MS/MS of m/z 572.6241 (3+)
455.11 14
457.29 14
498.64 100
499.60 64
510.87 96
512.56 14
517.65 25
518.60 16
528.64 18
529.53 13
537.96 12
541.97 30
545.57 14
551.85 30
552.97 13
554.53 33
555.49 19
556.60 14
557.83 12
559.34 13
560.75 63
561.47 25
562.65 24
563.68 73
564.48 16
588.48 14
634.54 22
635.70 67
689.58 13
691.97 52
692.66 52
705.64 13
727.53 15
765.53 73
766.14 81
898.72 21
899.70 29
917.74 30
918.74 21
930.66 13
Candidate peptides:
  GEM[Oxidation]LDLQHAAAFLQR	0.98
Mods: oxidation on M3; Molecular formula: C74H118N22O23S; Monoisotopic mass: 1714.8461 Da; Precursor mass error: +2.6 ppm; Share of listed intensity explained: 34%; Cleavages seen: 6 of 14; Measured neutral mass: 1714.850 Da
Labelled peaks: 510.87 y13³⁺ | 541.97 b10²⁺ | 545.57 y4-H2O | 563.68 y4 | 634.54 y5 | 635.70 y11²⁺ | 691.97 y12²⁺ | 705.64 y6 | 765.53 y13²⁺

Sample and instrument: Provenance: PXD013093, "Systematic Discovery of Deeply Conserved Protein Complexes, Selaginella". Biological source: Selaginella moellendorffii. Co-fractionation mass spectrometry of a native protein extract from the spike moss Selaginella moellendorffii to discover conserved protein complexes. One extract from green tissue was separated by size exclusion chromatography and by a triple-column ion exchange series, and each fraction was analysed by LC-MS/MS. Sample details: run type: fraction series; material: green tissue; extract: native protein extract, size exclusion chromatography; fraction: SEC fraction 23. The peptides result from digestion with trypsin. Acquisition was done on Orbitrap Fusion Lumos. Fragment m/z values are accurate only to about 0.5.